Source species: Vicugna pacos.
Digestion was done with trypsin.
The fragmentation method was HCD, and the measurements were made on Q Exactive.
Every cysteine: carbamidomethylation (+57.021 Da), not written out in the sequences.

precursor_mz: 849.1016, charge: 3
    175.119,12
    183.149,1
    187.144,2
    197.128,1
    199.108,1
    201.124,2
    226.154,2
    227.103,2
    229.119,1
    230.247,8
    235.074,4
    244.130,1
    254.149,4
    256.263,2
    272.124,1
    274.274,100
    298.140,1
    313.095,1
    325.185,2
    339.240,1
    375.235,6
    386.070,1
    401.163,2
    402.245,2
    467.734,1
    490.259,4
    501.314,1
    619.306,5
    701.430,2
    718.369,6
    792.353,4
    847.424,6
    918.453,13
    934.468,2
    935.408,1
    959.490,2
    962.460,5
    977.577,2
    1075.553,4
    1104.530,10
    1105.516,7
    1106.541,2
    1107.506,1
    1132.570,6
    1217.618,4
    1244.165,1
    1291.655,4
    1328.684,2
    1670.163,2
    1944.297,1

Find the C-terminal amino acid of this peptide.
Arginine, i.e. R.

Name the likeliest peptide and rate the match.
GPEEEHLGILGPVIWAEVEDTVR [secure, 99%]

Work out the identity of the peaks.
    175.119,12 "y1"
    183.149,1 "?"
    187.144,2 "?"
    197.128,1 "?"
    199.108,1 "?"
    201.124,2 "?"
    226.154,2 "?"
    227.103,2 "?"
    229.119,1 "?"
    230.247,8 "?"
    235.074,4 "?"
    244.130,1 "?"
    254.149,4 "internal GPV"
    256.263,2 "?"
    272.124,1 "?"
    274.274,100 "?"
    298.140,1 "?"
    313.095,1 "?"
    325.185,2 "?"
    339.240,1 "?"
    375.235,6 "y3"
    386.070,1 "?"
    401.163,2 "?"
    402.245,2 "?"
    467.734,1 "?"
    490.259,4 "y4"
    501.314,1 "?"
    619.306,5 "y5"
    701.430,2 "?"
    718.369,6 "y6"
    792.353,4 "b7"
    847.424,6 "y7"
    918.453,13 "y8"
    934.468,2 "a9"
    935.408,1 "?"
    959.490,2 "?"
    962.460,5 "b9"
    977.577,2 "?"
    1075.553,4 "b10"
    1104.530,10 "y9"
    1105.516,7 "?"
    1106.541,2 "?"
    1107.506,1 "?"
    1132.570,6 "b11"
    1217.618,4 "y10"
    1244.165,1 "?"
    1291.655,4 "?"
    1328.684,2 "b13"
    1670.163,2 "?"
    1944.297,1 "?"

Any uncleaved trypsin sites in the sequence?
None.

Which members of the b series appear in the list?
b7, b9, b10, b11 and b13.

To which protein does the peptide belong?
Ceruloplasmin (CP, A0A6J0AHM4), residues 440 to 462.